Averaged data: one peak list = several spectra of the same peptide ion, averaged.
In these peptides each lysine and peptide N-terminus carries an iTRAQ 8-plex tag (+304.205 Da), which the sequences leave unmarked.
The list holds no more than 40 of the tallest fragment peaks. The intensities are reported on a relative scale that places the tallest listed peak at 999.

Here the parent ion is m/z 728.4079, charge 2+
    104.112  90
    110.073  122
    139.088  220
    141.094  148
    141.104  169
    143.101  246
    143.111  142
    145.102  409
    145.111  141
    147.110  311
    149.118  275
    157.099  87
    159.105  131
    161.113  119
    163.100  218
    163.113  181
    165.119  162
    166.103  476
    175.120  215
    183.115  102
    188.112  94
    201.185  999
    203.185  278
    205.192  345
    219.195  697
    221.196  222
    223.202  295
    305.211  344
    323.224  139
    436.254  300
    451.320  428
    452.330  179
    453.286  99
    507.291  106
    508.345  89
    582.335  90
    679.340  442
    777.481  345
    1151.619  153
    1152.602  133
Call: MAGDPTAGK (confidence 99%)
Chemical formula: C48[13C]14H106N16[15N]2O19S
Theoretical neutral mass: 1454.8013 Da
Share of listed intensity explained: 23%
Protein: PTS system glucose-specific EIICB component (ptsG, P69786)
Residues: 241-249
Residues whose order the peaks leave open: G3-D4, P5-A7
Peak assignments:
451.320 → y1+
508.345 → y2+
777.481 → y5+
436.254 → b1+
507.291 → b2+
679.340 → b4+
305.211 → cleaved tag
452.330 → y1+ M+1

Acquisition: Material from Escherichia coli was analysed. Fragmentation was done with HCD.